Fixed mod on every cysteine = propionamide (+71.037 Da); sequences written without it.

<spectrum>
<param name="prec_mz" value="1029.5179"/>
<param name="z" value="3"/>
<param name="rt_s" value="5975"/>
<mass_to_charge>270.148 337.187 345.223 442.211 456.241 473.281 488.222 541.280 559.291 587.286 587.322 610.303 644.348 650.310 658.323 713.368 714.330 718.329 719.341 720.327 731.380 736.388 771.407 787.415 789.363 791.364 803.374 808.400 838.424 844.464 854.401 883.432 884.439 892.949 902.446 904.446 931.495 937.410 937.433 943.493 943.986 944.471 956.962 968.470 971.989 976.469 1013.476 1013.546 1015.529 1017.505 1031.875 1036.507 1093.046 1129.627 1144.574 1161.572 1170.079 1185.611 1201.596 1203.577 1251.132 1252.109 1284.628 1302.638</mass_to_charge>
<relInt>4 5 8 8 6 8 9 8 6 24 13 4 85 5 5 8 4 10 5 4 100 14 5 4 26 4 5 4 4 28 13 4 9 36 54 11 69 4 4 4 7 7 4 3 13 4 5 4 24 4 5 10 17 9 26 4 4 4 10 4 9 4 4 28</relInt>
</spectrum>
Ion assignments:
y3: 345.223
y4: 473.281
y5: 587.322
y6: 644.348
y7: 731.380
y8: 844.464
y9: 931.495
y11: 1129.627
y14++: 736.388
y17++: 892.949
y19++: 971.989
y20++: 1036.507
y21++: 1093.046
b5: 488.222
b6: 587.286
b7: 718.329
b8: 789.363
b9: 902.446
b10: 1015.529
b11: 1144.574
b12: 1201.596
b13: 1302.638
y7-H2O: 713.368
y10-NH3: 1013.546
b9-H2O: 884.439
b13-H2O: 1284.628
a6: 559.291
int PACV: 442.211
int PACVV: 541.280
Proposed sequence: MGVEAVMALLEGTPDTPACVVSLSGNQAVR
ID confidence: secure, 99%
Modified residues: only the fixed ones; Formula: C130H220N36O44S3; Bond coverage: 18 of 29; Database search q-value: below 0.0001; Source protein: ATP-dependent 6-phosphofructokinase, muscle type (PFKM, P08237); Protein's organism: Homo sapiens; Residues whose order the peaks leave open: M1-A5, P14-T16, P17-C19, A28-R30

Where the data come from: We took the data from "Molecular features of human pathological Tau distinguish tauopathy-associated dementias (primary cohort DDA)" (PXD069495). The biological source of the sample is Homo sapiens. Conditions of this sample: material: cerebral cortex; clinical group: chronic traumatic encephalopathy; extract: sarkosyl-insoluble fraction. Digest: trypsin. Acquisition instrument: timsTOF Pro.